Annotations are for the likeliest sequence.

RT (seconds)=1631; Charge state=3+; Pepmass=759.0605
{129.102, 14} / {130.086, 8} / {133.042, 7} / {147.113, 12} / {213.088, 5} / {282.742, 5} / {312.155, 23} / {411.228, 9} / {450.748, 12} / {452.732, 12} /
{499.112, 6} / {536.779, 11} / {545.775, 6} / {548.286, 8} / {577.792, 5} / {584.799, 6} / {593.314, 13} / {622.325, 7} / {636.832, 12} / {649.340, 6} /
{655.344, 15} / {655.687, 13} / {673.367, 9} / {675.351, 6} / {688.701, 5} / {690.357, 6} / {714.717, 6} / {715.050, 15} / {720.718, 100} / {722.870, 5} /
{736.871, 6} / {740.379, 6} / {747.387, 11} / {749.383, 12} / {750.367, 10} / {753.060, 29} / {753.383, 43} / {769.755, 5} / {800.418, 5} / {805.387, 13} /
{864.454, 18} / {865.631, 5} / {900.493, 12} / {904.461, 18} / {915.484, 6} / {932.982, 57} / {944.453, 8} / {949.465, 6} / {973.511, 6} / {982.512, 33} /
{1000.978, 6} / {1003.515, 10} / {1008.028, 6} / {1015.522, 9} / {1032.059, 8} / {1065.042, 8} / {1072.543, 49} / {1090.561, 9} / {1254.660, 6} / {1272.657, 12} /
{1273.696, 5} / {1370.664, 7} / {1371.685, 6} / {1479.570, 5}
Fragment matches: 147.113 [y1 +K], 900.493 [y8], 450.748 [y8^2], 1015.522 [y9 +D], 1072.543 [y10 +G], 536.779 [y10^2], 593.314 [y11^2 +L], 1272.657 [y12 +S], 636.832 [y12^2], 800.418 [y15^2 +EVV], 864.454 [y16^2 +Q], 932.982 [y17^2 +H], 982.512 [y18^2 +V], 655.344 [y18^3], 1032.059 [y19^2 +V], 720.718 [y20^3 +P], 213.088 [b2 +DP], 312.155 [b3 +V], 411.228 [b4 +V], 548.286 [b5 +H], 805.387 [b7 +QE], 904.461 [b8 +V], 452.732 [b8^2], 1003.515 [b9 +V], 1090.561 [b10 +S], 545.775 [b10^2], 944.453 [b18^2], 1000.978 [b19^2 +L], 1065.042 [b20^2 +K], 129.102 [y1-H2O], 130.086 [y1-NH3], 584.799 [y11-NH3^2], 1254.660 [y12-H2O], 973.511 [y18-H2O^2], 622.325 [b12-NH3^2], 722.870 [b14-H2O^2], 753.060 [parent-H2O^3], 753.383 [parent-NH3^3], 690.357 [internal PVVHQE]
Sequence: DPVVHQEVVSLGDSNSHSLKK
ID confidence: confident
Also possible: n/a
Modified residues: none
Formula: C97H159N29O34
Calculated monoisotopic mass: 2274.1604 Da
Explained intensity: 78%
Bonds covered: 16 of 20
Precursor neutral mass: 2274.160 Da
Residues whose order the peaks leave open: S14-S18

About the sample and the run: Sample conditions: run type: standard. Fragmentation was done with HCD. The sample consists of synthetic peptides.